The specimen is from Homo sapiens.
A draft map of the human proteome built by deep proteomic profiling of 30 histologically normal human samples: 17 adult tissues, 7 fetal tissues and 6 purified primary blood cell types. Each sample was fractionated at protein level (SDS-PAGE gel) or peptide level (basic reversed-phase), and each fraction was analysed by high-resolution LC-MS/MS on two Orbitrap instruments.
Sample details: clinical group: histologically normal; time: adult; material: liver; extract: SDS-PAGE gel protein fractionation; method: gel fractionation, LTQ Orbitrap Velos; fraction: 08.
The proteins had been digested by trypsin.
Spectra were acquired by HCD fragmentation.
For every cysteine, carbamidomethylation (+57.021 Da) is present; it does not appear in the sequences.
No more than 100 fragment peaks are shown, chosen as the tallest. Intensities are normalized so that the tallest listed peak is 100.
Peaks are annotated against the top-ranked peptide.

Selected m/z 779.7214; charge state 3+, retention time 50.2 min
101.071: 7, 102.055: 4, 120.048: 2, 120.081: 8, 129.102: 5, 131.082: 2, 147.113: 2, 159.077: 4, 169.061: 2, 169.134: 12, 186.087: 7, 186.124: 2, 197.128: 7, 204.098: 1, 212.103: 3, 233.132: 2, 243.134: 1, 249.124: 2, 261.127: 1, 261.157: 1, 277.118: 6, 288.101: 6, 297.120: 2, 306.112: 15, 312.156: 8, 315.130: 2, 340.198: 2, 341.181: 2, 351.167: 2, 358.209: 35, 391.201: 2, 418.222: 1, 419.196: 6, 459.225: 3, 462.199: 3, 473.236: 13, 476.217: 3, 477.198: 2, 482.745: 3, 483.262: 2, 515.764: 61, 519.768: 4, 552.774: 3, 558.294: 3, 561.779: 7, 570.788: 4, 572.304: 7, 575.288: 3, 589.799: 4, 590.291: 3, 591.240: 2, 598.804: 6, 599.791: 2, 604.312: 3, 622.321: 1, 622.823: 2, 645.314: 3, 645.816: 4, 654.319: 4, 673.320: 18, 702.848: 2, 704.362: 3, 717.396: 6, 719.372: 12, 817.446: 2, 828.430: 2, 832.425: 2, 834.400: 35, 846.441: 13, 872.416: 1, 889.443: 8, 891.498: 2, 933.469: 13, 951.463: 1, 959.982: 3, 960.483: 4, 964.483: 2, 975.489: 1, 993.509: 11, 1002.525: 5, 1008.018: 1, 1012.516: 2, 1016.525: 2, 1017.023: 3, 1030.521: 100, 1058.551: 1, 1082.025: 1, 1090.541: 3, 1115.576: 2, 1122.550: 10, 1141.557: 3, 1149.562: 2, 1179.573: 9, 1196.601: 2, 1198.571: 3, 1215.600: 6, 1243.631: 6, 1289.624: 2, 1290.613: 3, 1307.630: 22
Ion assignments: 147.113 [y(1) +K], 261.157 [y(2) +N], 131.082 [y(2)^2+], 358.209 [y(3) +P], 473.236 [y(4) +D], 572.304 [y(5) +V], 719.372 [y(6) +F], 834.400 [y(7) +D], 933.469 [y(8) +V], 1030.521 [y(9) +P], 515.764 [y(9)^2+], 1215.600 [y(11) +GQ], 959.982 [y(17)^2+], 1016.525 [y(18)^2+ +L], 159.077 [b(2) +GT], 306.112 [b(3) +M(+15.99)], 419.196 [b(4) +L], 476.217 [b(5) +G], 604.312 [b(6) +K], 717.396 [b(7) +I], 846.441 [b(8) +E], 993.509 [b(9) +F], 1122.550 [b(10) +E], 561.779 [b(10)^2+], 1179.573 [b(11) +G], 590.291 [b(11)^2+], 1307.630 [b(12) +Q], 654.319 [b(12)^2+], 702.848 [b(13)^2+ +P], 129.102 [y(1)-H2O], 340.198 [y(3)-H2O], 341.181 [y(3)-NH3], 1012.516 [y(9)-H2O], 1141.557 [y(10)-NH3], 570.788 [y(10)-H2O^2+], 1198.571 [y(11)-NH3], 599.791 [y(11)-NH3^2+], 951.463 [y(17)-NH3^2+], 1008.018 [y(18)-NH3^2+], 288.101 [b(3)-H2O], 828.430 [b(8)-H2O], 975.489 [b(9)-H2O], 1058.551 [b(10)-CH4SO], 552.774 [b(10)-H2O^2+], 1115.576 [b(11)-CH4SO], 1243.631 [b(12)-CH4SO], 1289.624 [b(12)-H2O], 1290.613 [b(12)-NH3], 645.314 [b(12)-H2O^2+], 391.201 [a(4)], 169.134 [int PV-CO], 186.087 [int GQ], 186.124 [int GK], 197.128 [int PV], 212.103 [int PN], 233.132 [int M(+15.99)L-CO], 243.134 [int IE], 249.124 [int EF-CO], 261.127 [int M(+15.99)L], 277.118 [int EF], 297.120 [int EGQ-H2O], 312.156 [int PVD], 315.130 [int EGQ], 459.225 [int PVDF], 462.199 [int FEGQ], 477.198 [int DFVD], 558.294 [int PVDFV], 673.320 [int PVDFVD], 101.071 [Q immonium], 102.055 [E immonium], 120.081 [F immonium], 645.816 [b(12)-H2O^2+ isotope], 960.483 [y(17)^2+ isotope], 1017.023 [y(18)^2+ isotope]
Possible peptides:
1. GTM(+15.99)LGKIEFEGQPVDFVDPNK - 0.99
Calculated monoisotopic mass: 2336.1358 Da
Share of listed intensity explained: 89%
Cleavages seen: 19 of 20
Source protein: Carbamoyl-phosphate synthase [ammonia], mitochondrial (CPS1, P31327)